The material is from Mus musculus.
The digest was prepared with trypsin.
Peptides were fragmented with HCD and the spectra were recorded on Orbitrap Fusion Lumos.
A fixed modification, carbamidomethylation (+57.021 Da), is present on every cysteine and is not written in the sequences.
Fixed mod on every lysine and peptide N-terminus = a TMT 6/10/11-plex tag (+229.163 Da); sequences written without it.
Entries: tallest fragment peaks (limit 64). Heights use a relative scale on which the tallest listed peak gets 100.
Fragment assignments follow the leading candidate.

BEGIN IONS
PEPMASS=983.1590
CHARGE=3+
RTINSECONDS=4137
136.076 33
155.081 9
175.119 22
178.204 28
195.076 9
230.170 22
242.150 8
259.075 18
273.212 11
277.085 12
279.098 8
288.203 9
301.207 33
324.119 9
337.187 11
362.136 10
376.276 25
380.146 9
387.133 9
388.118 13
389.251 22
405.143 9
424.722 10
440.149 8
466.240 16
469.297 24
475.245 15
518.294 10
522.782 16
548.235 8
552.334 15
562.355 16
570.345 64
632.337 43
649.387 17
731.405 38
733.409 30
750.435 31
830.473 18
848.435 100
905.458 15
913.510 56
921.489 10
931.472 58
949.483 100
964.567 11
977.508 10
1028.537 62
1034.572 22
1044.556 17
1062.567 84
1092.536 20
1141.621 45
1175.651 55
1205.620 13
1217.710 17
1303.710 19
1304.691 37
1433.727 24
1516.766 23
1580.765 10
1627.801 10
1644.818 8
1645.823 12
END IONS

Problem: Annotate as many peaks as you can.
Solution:
136.076: immonium Y
175.119: y_1
230.170: intact tag
242.150: int(LQ)
259.075: int(M[Oxidation]E-H2O)
273.212: a_1
277.085: int(M[Oxidation]E)
279.098: int(YD)
288.203: y_2
301.207: b_1
362.136: int(DM[Oxidation]V)
380.146: int(TYD)
387.133: int(QM[Oxidation]E-H2O)
389.251: y_3
405.143: int(QM[Oxidation]E)
440.149: int(M[Oxidation]EY)
469.297: b_3
518.294: y_4
548.235: int(PATYD)
552.334: b_4-H2O
570.345: b_4
632.337: y_5
731.405: y_6
733.409: b_5
830.473: y_7
848.435: b_6
913.510: y_8-CH4SO
921.489: a_7
931.472: b_7-H2O
949.483: b_7
977.508: y_8
1028.537: y_9-CH4SO
1034.572: a_8
1044.556: b_8-H2O
1062.567: b_8
1092.536: y_9
1141.621: y_10-CH4SO
1175.651: b_9
1205.620: y_10
1303.710: b_10
1304.691: y_11-CH4SO
1433.727: b_11-NH3
1580.765: y_13-CH4SO

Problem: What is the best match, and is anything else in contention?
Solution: APATYDTLLQM[Oxidation]EYLDM[Oxidation]VVNETLR
Est. probability: 0.99

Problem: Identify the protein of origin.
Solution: Cytochrome P450 3A13 (Cyp3a13, Q64464), residues 343 to 365.

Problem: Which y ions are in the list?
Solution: y1, y2, y3, y4, y5, y6, y7, y8, y9 and y10.